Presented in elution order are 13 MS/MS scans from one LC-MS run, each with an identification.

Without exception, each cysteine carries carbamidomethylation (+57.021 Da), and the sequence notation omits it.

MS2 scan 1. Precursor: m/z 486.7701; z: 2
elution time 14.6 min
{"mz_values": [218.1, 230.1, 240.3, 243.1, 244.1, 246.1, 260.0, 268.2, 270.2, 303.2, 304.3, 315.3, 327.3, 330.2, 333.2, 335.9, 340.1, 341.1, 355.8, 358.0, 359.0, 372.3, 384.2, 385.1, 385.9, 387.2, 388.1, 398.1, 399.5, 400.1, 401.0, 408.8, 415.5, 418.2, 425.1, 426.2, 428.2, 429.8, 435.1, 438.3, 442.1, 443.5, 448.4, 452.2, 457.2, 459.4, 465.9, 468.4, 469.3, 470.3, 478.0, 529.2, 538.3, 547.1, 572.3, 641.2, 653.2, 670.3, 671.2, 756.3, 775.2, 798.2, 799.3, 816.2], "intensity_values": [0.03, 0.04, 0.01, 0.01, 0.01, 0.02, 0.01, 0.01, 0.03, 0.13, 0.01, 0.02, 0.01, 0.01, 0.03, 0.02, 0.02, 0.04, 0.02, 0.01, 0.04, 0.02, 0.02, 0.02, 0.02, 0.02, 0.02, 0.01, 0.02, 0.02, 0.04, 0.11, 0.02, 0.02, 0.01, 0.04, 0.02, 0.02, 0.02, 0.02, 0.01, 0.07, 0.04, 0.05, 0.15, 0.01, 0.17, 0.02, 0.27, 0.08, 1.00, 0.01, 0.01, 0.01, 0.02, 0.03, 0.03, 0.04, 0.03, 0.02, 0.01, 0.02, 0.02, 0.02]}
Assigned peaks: 478.0 -> prec-H2O^2+, 303.2 -> y3, 408.8 -> y7^2+, 426.2 -> b3, 670.3 -> b5, 270.2 -> b2, 418.2 -> y4, 799.3 -> y7-NH3
Proposed peptides:
1) RLREDGAR [almost certain]

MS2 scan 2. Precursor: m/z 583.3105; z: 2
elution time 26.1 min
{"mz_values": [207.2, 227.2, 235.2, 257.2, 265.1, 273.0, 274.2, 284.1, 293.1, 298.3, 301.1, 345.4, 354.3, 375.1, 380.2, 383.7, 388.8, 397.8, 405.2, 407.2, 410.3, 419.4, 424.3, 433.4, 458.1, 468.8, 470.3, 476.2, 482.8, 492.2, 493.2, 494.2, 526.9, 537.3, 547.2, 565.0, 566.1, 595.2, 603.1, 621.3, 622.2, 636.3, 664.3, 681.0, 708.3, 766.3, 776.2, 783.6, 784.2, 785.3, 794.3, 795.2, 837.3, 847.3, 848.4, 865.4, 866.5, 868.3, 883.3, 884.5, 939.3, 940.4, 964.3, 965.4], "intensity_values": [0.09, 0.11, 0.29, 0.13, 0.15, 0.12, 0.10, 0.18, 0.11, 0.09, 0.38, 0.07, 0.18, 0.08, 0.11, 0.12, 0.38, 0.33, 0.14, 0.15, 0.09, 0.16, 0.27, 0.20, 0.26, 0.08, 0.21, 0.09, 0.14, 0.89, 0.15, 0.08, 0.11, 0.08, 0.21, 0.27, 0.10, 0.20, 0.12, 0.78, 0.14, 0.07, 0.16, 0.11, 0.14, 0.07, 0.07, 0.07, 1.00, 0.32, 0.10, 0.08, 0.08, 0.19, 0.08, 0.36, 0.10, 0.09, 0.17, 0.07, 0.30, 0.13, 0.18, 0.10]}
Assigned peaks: 939.3 -> y8, 458.1 -> y4 or b4, 470.3 -> y8^2+, 595.2 -> y5, 708.3 -> y6 or b6, 940.4 -> y8 iso1, 227.2 -> b2, 526.9 -> y9^2+, 868.3 -> y7, 298.3 -> b3 or y5^2+
Proposed peptides:
1) IIACLHGPER [highly likely]

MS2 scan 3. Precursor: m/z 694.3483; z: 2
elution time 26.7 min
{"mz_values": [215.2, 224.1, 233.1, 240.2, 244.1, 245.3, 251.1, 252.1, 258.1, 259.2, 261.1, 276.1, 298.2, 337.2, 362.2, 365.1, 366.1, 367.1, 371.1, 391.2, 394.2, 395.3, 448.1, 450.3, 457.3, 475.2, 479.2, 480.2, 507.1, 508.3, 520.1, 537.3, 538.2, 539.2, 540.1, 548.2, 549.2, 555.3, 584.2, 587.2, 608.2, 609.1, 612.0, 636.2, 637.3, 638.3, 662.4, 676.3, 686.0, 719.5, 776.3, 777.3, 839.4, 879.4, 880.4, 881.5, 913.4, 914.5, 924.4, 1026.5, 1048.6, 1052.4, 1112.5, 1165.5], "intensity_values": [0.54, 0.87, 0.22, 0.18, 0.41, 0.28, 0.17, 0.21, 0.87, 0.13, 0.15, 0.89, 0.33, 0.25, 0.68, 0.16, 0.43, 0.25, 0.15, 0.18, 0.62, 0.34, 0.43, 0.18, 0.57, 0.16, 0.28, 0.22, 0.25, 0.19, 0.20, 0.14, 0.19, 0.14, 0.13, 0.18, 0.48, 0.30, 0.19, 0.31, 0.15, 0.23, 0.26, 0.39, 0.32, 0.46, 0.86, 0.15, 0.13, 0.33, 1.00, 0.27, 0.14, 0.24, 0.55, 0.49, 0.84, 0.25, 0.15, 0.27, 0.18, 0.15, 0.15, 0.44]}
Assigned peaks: 776.3 -> y8, 276.1 -> y2, 662.4 -> y6, 913.4 -> y9, 362.2 -> b3, 457.3 -> y9^2+, 215.2 -> b2, 549.2 -> y5, 448.1 -> y4, 719.5 -> y7, 587.2 -> y11^2+, 777.3 -> y8 iso1, 1026.5 -> y10, 914.5 -> y9 iso1, 584.2 -> a5, 391.2 -> y3, 475.2 -> b4, 1112.5 -> b11, 839.4 -> b8
Proposed peptides:
1) TLM[+15.9949]IHGGITGDEK [almost certain]

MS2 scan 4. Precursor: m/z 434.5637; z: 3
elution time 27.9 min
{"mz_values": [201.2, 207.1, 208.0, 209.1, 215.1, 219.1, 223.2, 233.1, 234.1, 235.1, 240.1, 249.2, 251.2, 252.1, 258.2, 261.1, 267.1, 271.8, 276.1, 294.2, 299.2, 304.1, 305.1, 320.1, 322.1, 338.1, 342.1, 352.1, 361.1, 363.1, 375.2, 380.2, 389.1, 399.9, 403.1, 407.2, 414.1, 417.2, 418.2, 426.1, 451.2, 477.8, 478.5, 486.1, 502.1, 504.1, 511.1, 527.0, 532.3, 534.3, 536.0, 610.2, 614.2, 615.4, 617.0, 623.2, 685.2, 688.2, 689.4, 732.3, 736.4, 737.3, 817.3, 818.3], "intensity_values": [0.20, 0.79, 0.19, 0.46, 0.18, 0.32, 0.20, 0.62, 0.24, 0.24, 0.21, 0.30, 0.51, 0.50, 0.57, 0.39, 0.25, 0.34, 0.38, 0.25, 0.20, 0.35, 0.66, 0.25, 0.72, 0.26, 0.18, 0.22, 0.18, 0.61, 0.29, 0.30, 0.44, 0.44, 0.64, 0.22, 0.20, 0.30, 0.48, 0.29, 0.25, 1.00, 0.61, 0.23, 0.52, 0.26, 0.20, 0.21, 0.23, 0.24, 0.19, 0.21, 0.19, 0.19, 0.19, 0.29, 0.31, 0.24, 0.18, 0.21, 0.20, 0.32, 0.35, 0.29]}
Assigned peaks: 477.8 -> y8^2+, 207.1 -> a2, 399.9 -> b7^2+, 276.1 -> y2, 817.3 -> y7, 685.2 -> b6, 375.2 -> y3, 504.1 -> y4, 320.1 -> a3, 235.1 -> b2, 534.3 -> y9^2+, 688.2 -> y6, 486.1 -> y4-H2O, 614.2 -> b5
Proposed peptides:
1) AYIHEAIEVEK [almost certain]

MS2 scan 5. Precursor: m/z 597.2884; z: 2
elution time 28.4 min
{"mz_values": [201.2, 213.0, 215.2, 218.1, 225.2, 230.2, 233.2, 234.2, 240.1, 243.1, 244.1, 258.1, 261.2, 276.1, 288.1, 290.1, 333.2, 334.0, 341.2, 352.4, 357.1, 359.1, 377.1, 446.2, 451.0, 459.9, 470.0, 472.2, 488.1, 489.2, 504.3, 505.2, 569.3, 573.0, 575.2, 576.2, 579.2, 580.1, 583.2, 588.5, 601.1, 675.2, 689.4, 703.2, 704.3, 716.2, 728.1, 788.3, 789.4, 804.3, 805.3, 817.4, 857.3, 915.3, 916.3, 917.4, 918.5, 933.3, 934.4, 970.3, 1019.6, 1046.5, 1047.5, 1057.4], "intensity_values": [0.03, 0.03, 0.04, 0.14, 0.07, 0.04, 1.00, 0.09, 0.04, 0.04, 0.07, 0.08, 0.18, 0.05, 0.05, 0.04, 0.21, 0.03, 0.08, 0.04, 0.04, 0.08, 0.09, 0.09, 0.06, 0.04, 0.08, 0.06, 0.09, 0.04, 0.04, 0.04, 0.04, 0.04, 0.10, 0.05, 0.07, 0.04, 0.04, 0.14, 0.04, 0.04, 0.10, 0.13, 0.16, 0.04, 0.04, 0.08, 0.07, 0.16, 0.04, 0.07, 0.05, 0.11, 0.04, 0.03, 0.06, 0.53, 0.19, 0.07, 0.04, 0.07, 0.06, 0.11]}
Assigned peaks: 233.2 -> a2, 933.3 -> y8, 333.2 -> y3, 934.4 -> y8 iso1, 261.2 -> b2, 804.3 -> y7, 588.5 -> prec-H2O^2+, 218.1 -> y2, 915.3 -> y8-H2O, 689.4 -> y6, 575.2 -> y5, 446.2 -> y4, 1046.5 -> y9, 1047.5 -> b9, 288.1 -> y5^2+, 243.1 -> b2-H2O, 505.2 -> b4, 805.3 -> y7 iso1, 201.2 -> y2-NH3
Proposed peptides:
1) FIEDNEIDAK [almost certain]

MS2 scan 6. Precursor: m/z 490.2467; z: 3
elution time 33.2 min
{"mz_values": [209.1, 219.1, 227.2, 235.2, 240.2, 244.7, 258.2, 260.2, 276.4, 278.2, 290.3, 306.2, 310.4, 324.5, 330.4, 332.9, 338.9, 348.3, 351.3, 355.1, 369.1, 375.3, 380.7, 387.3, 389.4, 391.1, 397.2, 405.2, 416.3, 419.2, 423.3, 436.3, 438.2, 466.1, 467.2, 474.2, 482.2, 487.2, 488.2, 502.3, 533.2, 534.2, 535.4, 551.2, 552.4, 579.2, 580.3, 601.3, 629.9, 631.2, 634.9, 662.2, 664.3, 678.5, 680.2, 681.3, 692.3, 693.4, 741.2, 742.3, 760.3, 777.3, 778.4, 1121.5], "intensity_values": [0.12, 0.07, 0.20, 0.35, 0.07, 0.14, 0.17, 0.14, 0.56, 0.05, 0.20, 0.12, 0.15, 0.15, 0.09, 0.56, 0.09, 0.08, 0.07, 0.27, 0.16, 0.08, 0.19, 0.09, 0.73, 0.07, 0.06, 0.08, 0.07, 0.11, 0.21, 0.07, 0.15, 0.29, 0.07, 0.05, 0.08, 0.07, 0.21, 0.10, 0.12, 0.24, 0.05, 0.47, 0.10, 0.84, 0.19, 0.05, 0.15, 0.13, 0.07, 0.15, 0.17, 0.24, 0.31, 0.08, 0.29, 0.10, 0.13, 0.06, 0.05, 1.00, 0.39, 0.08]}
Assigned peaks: 777.3 -> y6, 579.2 -> b5, 389.4 -> y6^2+, 276.4 -> y4^2+, 551.2 -> y4, 778.4 -> y6 iso1, 680.2 -> y5, 692.3 -> b6, 534.2 -> y4-NH3, 678.5 -> y11^2+, 423.3 -> y3, 290.3 -> b5^2+, 580.3 -> b5 iso1, 662.2 -> y5-H2O or b11^2+, 629.9 -> y10^2+, 533.2 -> y4-H2O, 419.2 -> b4, 552.4 -> y4 iso1, 693.4 -> b6 iso1, 681.3 -> y5 iso1, 1121.5 -> y9, 348.3 -> b3, 405.2 -> y3-H2O, 535.4 -> y4-NH3 iso1, 760.3 -> y6-NH3
Proposed peptides:
1) IPHACLPEQFEK [almost certain]

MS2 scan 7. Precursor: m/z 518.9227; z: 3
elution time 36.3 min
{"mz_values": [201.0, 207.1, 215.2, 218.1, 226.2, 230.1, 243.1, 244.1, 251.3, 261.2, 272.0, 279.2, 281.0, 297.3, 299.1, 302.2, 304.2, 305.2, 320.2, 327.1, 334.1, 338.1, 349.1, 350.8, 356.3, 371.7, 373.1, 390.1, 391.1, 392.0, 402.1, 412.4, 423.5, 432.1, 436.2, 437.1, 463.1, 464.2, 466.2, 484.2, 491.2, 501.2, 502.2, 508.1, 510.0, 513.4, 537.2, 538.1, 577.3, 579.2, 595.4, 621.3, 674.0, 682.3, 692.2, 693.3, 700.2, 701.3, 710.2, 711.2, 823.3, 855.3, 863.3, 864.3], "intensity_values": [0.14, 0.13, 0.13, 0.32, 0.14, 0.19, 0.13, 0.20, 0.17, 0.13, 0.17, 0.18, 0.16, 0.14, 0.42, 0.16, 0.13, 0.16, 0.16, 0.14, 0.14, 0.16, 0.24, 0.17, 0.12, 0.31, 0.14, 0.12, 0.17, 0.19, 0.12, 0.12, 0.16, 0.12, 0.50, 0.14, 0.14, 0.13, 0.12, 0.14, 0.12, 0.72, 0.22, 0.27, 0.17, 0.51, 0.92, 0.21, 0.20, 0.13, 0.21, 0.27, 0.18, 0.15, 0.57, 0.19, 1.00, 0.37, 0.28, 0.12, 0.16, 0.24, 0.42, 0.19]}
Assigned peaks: 700.2 -> y6, 537.2 -> y5, 692.2 -> b6, 436.2 -> y4, 863.3 -> y7, 701.3 -> y6 iso1, 218.1 -> y2, 508.1 -> b4, 621.3 -> b5, 855.3 -> b7, 349.1 -> y3, 538.1 -> y5 iso1, 864.3 -> y7 iso1, 693.3 -> b6 iso1, 230.1 -> b2, 350.8 -> y6^2+, 437.1 -> y4 iso1, 201.0 -> y2-NH3, 432.1 -> y7^2+
Proposed peptides:
1) TKYDLAYYTSMAK [almost certain]

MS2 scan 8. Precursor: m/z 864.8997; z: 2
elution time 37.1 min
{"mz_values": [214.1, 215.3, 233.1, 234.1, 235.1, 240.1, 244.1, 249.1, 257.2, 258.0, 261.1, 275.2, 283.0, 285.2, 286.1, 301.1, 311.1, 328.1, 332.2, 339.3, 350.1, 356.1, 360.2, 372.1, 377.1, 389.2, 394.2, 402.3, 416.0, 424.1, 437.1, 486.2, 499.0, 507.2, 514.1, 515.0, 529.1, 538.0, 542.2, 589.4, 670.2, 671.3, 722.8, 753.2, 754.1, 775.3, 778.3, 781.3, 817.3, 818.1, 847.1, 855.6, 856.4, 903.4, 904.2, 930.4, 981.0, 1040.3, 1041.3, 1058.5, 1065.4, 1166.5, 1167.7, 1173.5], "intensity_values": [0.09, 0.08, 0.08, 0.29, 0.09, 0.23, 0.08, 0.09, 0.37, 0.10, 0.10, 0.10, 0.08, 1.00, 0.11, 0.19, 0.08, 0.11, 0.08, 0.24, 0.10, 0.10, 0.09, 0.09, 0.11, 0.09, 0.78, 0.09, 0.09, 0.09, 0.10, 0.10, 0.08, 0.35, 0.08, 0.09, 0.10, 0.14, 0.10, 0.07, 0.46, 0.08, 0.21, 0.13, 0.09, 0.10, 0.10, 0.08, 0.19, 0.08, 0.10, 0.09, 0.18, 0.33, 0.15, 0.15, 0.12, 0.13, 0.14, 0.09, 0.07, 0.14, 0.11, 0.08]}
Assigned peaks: 285.2 -> b3, 394.2 -> y3, 670.2 -> y5, 257.2 -> a3, 507.2 -> y4, 234.1 -> y2, 722.8 -> y12^2+, 817.3 -> y6, 930.4 -> y7, 377.1 -> y3-NH3, 356.1 -> a4, 1058.5 -> y8, 1173.5 -> y9, 818.1 -> y6 iso1, 781.3 -> b8-H2O, 671.3 -> b7, 499.0 -> b5
Proposed peptides:
1) GNIVDGDQIM[+15.9949]YICSK [almost certain]

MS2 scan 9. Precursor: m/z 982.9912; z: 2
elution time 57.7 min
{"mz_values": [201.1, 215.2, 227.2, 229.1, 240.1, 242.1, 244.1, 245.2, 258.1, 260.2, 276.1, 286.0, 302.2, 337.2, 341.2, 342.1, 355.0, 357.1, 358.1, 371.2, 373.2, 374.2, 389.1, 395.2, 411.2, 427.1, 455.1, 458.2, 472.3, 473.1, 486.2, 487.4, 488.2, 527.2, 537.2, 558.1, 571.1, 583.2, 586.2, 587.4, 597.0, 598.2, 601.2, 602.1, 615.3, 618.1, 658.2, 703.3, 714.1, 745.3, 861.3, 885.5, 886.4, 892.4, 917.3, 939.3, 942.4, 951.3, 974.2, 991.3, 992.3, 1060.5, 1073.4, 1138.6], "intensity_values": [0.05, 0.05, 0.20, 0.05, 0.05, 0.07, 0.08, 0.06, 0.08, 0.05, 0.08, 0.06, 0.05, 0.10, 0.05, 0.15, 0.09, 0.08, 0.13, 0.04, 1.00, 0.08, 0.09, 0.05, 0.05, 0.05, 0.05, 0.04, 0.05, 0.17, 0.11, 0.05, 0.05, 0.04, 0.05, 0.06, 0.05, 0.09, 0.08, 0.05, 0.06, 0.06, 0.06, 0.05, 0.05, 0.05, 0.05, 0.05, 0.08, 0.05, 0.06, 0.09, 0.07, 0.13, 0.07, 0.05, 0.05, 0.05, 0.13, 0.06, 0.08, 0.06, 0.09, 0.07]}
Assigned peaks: 373.2 -> y3, 473.1 -> b4, 358.1 -> b3, 892.4 -> y8, 486.2 -> y4, 1073.4 -> b9, 355.0 -> y3-H2O, 714.1 -> b6, 586.2 -> b5, 374.2 -> y3 iso1, 258.1 -> y2-H2O, 276.1 -> y2, 558.1 -> a5, 861.3 -> b7, 455.1 -> b4-H2O, 201.1 -> a2, 658.2 -> y6, 745.3 -> y7, 229.1 -> b2, 487.4 -> y4 iso1
Proposed peptides:
1) MPEDLQM[+15.9949]LVFSATIPEK [almost certain]

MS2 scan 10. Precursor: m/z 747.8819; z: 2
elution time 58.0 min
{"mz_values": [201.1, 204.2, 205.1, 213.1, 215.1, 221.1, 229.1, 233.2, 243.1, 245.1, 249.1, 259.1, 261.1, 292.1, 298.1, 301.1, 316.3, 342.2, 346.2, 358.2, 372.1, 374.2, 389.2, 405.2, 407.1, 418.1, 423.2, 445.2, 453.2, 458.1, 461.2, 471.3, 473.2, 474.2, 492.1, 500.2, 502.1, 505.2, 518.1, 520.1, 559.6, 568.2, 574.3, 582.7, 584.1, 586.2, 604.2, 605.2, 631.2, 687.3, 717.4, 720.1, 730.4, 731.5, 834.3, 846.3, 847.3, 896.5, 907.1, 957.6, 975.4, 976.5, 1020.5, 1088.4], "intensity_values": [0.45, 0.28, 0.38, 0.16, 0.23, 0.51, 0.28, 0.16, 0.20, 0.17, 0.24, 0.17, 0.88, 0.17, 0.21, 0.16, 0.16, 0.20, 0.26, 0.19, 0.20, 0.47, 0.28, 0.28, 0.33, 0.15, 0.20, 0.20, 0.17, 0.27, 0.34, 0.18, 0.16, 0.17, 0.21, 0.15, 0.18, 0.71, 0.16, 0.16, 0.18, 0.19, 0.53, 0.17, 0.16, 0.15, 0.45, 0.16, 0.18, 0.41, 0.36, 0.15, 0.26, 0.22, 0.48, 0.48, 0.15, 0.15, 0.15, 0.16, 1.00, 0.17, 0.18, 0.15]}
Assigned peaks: 975.4 -> y9, 261.1 -> y3, 505.2 -> y5, 846.3 -> y8, 374.2 -> y4, 604.2 -> y6, 205.1 -> b2, 717.4 -> y7, 407.1 -> b4, 389.2 -> b4-H2O, 204.2 -> y2, 243.1 -> y3-H2O, 502.1 -> b5-H2O, 631.2 -> b6-H2O, 292.1 -> b3, 976.5 -> y9 iso1, 520.1 -> b5, 605.2 -> y6 iso1, 1088.4 -> y10, 847.3 -> y8 iso1, 586.2 -> y6-H2O
Proposed peptides:
1) GFSDIEELVMLGGK [almost certain]

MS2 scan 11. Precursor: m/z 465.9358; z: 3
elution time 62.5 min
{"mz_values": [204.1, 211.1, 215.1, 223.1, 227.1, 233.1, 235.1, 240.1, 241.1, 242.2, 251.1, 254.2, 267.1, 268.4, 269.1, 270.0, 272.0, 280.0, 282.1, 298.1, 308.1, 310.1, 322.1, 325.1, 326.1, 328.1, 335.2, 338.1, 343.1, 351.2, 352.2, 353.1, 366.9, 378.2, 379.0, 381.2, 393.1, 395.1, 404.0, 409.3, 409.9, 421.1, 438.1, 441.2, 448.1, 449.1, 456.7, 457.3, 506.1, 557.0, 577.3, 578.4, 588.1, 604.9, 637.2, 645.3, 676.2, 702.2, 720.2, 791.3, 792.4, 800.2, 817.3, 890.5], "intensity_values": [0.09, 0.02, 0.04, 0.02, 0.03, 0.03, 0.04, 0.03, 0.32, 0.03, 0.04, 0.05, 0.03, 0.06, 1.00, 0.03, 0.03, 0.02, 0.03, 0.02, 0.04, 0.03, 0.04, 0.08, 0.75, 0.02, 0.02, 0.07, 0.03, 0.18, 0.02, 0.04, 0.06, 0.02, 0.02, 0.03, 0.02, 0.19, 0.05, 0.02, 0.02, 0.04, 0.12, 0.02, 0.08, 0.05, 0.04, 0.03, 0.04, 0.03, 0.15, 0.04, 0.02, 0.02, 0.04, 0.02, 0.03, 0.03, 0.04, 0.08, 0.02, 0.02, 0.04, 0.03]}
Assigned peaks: 351.2 -> y3, 577.3 -> y5, 204.1 -> y2, 325.1 -> b4-H2O, 506.1 -> b5, 578.4 -> y5 iso1, 890.5 -> y8, 343.1 -> b4, 352.2 -> y3 iso1
Proposed peptides:
1) ALSAYVDVLLFGK [highly likely]

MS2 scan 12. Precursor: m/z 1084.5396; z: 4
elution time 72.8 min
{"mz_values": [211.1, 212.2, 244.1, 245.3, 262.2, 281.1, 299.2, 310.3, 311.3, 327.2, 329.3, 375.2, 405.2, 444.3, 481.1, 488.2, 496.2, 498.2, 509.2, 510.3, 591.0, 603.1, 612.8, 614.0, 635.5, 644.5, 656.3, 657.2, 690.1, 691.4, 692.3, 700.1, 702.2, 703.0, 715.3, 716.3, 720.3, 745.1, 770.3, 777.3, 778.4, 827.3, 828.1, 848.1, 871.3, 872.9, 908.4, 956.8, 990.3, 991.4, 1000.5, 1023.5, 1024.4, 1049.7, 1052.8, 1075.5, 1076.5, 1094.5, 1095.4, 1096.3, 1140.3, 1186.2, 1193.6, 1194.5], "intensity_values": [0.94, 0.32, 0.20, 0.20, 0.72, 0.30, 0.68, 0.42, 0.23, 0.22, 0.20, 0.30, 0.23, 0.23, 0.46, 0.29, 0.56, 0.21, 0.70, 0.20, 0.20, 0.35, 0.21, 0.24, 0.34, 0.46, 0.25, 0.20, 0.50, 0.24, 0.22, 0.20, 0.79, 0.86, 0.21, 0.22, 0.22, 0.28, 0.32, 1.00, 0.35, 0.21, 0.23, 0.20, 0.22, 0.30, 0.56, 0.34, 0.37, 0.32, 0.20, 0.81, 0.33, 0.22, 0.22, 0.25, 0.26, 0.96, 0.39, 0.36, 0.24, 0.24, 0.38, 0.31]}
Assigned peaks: 777.3 -> y7, 1094.5 -> y10 or y20^2+, 1023.5 -> y9, 262.2 -> y2, 908.4 -> y8, 690.1 -> y6, 644.5 -> b12^2+, 1193.6 -> y11, 603.1 -> y5, 778.4 -> y7 iso1, 1024.4 -> y9 iso1, 770.3 -> b7, 1194.5 -> y11 iso1, 375.2 -> y3, 488.2 -> y4, 1076.5 -> y10-H2O, 871.3 -> b8, 329.3 -> b6^2+, 244.1 -> b3 or y2-H2O
Proposed peptides:
1) DGAYLHITSNNTIFGTQWQEFPNSPIPLVADMSSDILSR [highly likely]

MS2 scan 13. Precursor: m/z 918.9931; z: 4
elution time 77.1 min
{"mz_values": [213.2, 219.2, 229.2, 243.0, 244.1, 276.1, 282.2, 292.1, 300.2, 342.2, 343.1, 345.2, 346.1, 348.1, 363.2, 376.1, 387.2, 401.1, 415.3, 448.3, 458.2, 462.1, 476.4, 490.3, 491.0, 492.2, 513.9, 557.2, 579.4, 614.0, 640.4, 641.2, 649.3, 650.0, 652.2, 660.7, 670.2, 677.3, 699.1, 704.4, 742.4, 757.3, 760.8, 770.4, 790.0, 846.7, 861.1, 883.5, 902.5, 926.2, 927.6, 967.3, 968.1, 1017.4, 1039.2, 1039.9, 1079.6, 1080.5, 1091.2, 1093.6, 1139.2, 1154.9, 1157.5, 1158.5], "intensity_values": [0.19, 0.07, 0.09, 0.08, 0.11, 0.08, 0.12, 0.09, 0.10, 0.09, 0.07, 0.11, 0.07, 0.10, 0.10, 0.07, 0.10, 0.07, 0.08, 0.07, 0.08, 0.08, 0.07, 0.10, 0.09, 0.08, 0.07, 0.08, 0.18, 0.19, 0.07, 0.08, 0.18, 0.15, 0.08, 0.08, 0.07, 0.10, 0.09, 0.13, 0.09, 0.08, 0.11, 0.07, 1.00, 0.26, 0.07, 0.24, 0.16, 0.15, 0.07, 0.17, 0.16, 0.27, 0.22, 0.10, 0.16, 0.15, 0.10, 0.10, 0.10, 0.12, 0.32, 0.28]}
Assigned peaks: 790.0 -> b15-H2O^2+, 1157.5 -> y11, 1158.5 -> y11 iso1, 883.5 -> b8, 1039.2 -> y20^2+, 614.0 -> b11^2+, 579.4 -> y11^2+, 649.3 -> b12^2+, 1079.6 -> b10, 704.4 -> y13^2+, 244.1 -> y2, 760.8 -> y14^2+, 1139.2 -> y22^2+, 699.1 -> b13^2+, 742.4 -> b14^2+ or a7, 342.2 -> b6^2+, 462.1 -> y4, 652.2 -> y6-H2O, 757.3 -> y7, 770.4 -> b7, 861.1 -> y16^2+, 670.2 -> y6
Proposed peptides:
1) KLVENVSLPVFAVSLGAVESILSYPATMSHAAM[+15.9949]PK [almost certain]

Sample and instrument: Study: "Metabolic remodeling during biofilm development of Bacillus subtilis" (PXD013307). Sample organism: Bacillus subtilis subsp. subtilis NCIB 3610 = ATCC 6051 = DSM 10. Recorded for this sample: strain: NCIB 3610; material: pellicle biofilm cells; time: 28 h. Proteins were proteolysed with trypsin. The peptide ions were fragmented by HCD. Fragment tolerance: 0.5 m/z.